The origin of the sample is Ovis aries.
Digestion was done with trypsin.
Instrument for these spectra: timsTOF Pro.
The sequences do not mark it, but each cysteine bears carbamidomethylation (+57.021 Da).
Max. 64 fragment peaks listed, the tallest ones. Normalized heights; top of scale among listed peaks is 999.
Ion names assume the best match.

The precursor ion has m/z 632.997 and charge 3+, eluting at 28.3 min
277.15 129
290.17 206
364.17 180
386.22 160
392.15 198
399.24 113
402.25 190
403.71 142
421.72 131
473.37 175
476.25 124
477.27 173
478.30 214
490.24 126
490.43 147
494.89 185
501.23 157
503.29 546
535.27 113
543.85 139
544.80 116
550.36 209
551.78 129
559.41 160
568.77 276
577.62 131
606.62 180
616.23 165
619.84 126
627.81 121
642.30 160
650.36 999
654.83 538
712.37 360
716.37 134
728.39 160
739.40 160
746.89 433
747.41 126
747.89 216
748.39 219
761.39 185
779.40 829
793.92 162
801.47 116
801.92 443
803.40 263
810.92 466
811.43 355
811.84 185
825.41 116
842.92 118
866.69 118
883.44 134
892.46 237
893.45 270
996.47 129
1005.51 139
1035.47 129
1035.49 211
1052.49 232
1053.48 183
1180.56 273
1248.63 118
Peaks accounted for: 402.25 (y3 +LNR), 503.29 (y4 +T), 650.36 (y5 +F), 779.40 (y6 +E), 1052.49 (y9 +GTD), 1180.56 (y11 +GA), 654.83 (y12++ +K), 746.89 (y14++ +AL), 810.92 (y15++ +Q), 892.46 (y16++ +Y), 277.15 (b2 +LY), 476.25 (b4 +QA), 761.39 (y6-H2O), 1035.47 (y9-NH3), 801.92 (y15-H2O++), 883.44 (y16-H2O++), 392.15 (DEF internal)
Candidates, best first:
  LYQALKGAGTDEFTLNR, confident
Mods: none
Chemical formula: C84H133N23O27
Monoisotopic mass: 1895.9741 Da
Cleavages seen: 11 of 16
Organism: Ovis aries
Neutral mass: 1895.969 Da
Stretches of unproven order: G7-A8, G9-D11, L15-R17